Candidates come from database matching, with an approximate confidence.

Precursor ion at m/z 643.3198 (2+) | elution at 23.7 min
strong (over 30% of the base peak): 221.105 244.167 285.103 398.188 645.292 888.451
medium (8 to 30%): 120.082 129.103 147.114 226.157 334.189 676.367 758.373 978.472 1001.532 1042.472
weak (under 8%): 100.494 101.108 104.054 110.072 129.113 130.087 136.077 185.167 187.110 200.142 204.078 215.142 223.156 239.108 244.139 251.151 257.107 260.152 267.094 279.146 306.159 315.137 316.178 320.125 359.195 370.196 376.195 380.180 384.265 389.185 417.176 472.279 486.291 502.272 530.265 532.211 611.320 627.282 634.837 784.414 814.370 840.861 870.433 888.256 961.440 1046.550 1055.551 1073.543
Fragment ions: 101.108 Imm-K, 104.054 Imm-M, 110.072 Imm-H, 120.082 Imm-F, 129.103 y1-H2O, 130.087 y1-NH3, 147.114 y1, 221.105 b2-CH4SO, 223.156 HI-CO internal, 226.157 y2-H2O, 244.167 y2, 251.151 HI internal, 257.107 a2, 267.094 b2-H2O, 285.103 b2, 320.125 DGF internal, 334.189 b3-CH4SO, 359.195 y3, 370.196 a3, 380.180 b3-H2O, 398.188 b3, 417.176 PDGF internal, 472.279 y4, 530.265 PDGFL internal, 611.320 p-CH4SO^2+, 645.292 PDGFLD internal, 676.367 y6, 870.433 y8-H2O, 888.451 y8, 978.472 b9-CH4SO, 1001.532 y9, 1042.472 b9
Top candidate: M[+15.9949]HIPDGFLDPK (prob. 0.98)
Modifications: oxidation on M1
Formula: C58H88N14O17S
Cleavages seen: 7 of 10
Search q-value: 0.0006
Neutral mass: 1284.625 Da
Order not fixed by the main ion series: M1-H2, P4-D5, G6-F7

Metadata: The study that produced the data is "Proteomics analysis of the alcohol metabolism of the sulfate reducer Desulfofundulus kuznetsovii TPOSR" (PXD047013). Source organism: Desulfofundulus sp. TPOSR. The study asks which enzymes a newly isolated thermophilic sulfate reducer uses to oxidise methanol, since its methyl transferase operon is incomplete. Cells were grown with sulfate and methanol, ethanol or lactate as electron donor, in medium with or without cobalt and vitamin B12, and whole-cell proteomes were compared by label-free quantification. Sample details: strain: TPOSR (DSM 110707); genome: GCF_011393055.1; material: cells; treatment: methanol (20 mM) as electron donor; time: mid-exponential phase. Proteins were proteolysed with trypsin. Mass spectrometer: Orbitrap Exploris 480. Fragmentation method: HCD.